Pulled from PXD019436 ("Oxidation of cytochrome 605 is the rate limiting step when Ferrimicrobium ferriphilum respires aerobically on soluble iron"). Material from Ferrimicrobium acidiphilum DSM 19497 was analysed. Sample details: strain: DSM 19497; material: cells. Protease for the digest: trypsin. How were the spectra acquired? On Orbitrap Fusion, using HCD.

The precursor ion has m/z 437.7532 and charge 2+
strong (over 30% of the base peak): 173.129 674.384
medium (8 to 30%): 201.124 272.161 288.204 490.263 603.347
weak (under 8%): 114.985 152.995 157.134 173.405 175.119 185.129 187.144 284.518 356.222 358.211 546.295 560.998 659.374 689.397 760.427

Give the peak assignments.
175.119 y1 +R | 288.204 y2 +L | 490.263 y4 +SD | 603.347 y5 +L | 674.384 y6 +A | 201.124 b2 +SI | 272.161 b3 +A | 173.129 a2 | 157.134 int(IA-CO) | 185.129 int(IA)

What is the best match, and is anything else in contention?
  SIALSDLR	firm, 99%

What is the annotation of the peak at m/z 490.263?
mz=490.263; ion=y4; description=the last 4 residues (SDLR), charge 1+

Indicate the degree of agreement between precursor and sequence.
m/z (calc) = 437.7533; error = -0.2 ppm.

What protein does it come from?
NADH-quinone oxidoreductase subunit N (nuoN, A0A0D8FXH9), residues 374 to 381.